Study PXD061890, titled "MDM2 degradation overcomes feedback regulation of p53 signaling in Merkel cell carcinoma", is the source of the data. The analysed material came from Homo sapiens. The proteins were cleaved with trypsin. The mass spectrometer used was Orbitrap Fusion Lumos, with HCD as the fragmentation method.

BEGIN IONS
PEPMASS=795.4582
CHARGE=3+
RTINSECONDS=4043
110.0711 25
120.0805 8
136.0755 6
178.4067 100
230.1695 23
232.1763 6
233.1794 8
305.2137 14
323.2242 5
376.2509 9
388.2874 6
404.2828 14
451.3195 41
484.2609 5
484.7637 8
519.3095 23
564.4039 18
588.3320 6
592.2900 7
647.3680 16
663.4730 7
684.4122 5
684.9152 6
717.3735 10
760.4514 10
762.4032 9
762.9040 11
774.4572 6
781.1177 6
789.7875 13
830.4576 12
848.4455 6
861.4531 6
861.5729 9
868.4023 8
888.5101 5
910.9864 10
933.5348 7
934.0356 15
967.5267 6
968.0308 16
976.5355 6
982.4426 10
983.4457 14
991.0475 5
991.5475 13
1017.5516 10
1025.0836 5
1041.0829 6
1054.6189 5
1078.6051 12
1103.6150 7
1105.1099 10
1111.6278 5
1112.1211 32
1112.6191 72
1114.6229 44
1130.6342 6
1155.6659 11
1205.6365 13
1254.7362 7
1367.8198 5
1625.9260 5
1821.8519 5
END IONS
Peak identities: no ion series assigned
Ranking: none found
Measured neutral mass: 2383.353 Da